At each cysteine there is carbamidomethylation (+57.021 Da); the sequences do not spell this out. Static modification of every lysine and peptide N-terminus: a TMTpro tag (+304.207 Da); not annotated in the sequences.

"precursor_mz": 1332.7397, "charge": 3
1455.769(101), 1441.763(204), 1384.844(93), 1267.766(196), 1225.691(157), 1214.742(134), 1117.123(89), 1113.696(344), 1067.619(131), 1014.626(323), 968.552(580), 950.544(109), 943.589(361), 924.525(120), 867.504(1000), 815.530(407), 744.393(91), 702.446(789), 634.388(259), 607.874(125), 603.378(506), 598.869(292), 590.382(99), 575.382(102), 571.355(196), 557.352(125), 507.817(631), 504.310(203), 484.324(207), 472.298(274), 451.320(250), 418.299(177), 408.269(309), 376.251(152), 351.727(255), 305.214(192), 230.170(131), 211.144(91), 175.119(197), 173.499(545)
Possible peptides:
* AQVVLQAVTAVQTANTPLSGTTVSESAVTPAQSPVLR (confidence 0.99)
Theoretical neutral mass: 3995.1864 Da; Mass error: +2.7 ppm; Precursor neutral mass: 3995.197 Da; Stretches of unproven order: A10-V11, Q12-V23, S24-E25, S26-A27, P30-Q32, P34-L36
Identified fragments:
175.119,y1
211.144,int(PL)
305.214,tag ion
376.251,b1
484.324,y4
504.310,b2
571.355,y5
575.382,a3
603.378,b3
702.446,b4
815.530,b5
867.504,y8
943.589,b6
950.544,y9-H2O
968.552,y9
1014.626,b7
1067.619,y10
1113.696,b8
1214.742,b9
1225.691,y12
1267.766,b10-H2O
1384.844,b11
1441.763,y14

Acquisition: The analysed material came from Rattus norvegicus. Sample conditions: material: whole brain. The proteins had been digested by trypsin. The instrument in this experiment was Orbitrap Fusion; ions were fragmented by HCD.